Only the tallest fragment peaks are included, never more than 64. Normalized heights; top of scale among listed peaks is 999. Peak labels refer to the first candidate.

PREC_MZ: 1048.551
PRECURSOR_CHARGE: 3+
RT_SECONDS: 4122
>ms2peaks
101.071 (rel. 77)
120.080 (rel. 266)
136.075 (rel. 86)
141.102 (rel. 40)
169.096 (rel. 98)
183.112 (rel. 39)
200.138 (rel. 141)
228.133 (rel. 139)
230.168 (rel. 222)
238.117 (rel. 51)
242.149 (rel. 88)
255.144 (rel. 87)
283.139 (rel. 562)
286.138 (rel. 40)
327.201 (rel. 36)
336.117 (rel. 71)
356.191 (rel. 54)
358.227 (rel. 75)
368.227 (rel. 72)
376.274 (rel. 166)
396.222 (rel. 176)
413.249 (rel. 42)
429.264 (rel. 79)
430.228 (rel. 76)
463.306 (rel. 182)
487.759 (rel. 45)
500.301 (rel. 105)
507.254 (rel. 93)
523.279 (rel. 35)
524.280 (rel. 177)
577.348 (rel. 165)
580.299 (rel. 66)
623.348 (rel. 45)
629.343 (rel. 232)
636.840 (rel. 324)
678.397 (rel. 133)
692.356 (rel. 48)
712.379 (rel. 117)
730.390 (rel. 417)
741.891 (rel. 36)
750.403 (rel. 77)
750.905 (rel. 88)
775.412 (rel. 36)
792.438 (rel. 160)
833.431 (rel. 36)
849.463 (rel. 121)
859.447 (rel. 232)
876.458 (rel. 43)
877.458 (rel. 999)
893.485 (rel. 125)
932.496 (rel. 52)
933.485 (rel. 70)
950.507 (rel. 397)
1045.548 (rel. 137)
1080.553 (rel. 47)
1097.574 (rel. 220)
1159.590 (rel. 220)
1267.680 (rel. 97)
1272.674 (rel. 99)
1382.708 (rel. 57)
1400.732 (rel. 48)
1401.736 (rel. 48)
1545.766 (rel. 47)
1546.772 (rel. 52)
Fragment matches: 376.274 is y1 +K(+229.16) | 463.306 is y2 +S | 577.348 is y3 +N | 678.397 is y4 +T | 792.438 is y5 +N | 893.485 is y6 +T | 950.507 is y7 +G | 1097.574 is y8 +F | 1267.680 is y10 +GL | 1382.708 is y11 +D | 1545.766 is y12 +Y | 358.227 is b1 +(+229.16)-Q | 429.264 is b2 +A | 500.301 is b3 +A | 629.343 is b4 +E | 730.390 is b5 +T | 877.458 is b6 +F | 1045.548 is b8 +PA | 1159.590 is b9 +N | 1272.674 is b10 +I | 1400.732 is b11 +Q | 775.412 is y5-NH3 | 876.458 is y6-NH3 | 932.496 is y7-H2O | 933.485 is y7-NH3 | 1080.553 is y8-NH3 | 712.379 is b5-H2O | 859.447 is b6-H2O | 849.463 is a6 | 141.102 is internal-PA-CO | 169.096 is internal-PA | 200.138 is internal-NI-CO | 228.133 is internal-NI | 242.149 is internal-IQ | 283.139 is internal-PAN | 286.138 is internal-DGL | 327.201 is internal-QVV | 336.117 is internal-YDG | 356.191 is internal-NIQ | 396.222 is internal-PANI | 524.280 is internal-PANIQ | 623.348 is internal-PANIQV | 101.071 is imm(Q) | 120.080 is imm(F) | 136.075 is imm(Y) | 230.168 is whole tag | 1401.736 is b11 iso1 | 1546.772 is y12 iso1
Peptide call: (+229.16)-QAAETFPANIQVVYDGLFGTNTNSK(+229.16) (99%)
Modifications: a TMT 6/10/11-plex tag on the N-terminus and a TMT 6/10/11-plex tag on K25
Calculated mass: 3142.6341 Da
Bond coverage: 21 of 24
Organism: Homo sapiens
Measured neutral mass: 3142.631 Da
Order not shown by the fragments: P7-A8, G16-L17

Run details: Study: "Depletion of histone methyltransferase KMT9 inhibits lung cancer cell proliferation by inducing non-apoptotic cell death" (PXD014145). Material from Homo sapiens was analysed. Recorded for this sample: strain: A549; material: cells; time: 3 days after transfection; medium: DMEM with 10% fetal calf serum; mixed conditions: siControl and siKMT9alpha knock-down, 4 replicates each. The peptides come from proteins digested with trypsin. Fragmentation: HCD; instrument: Q Exactive.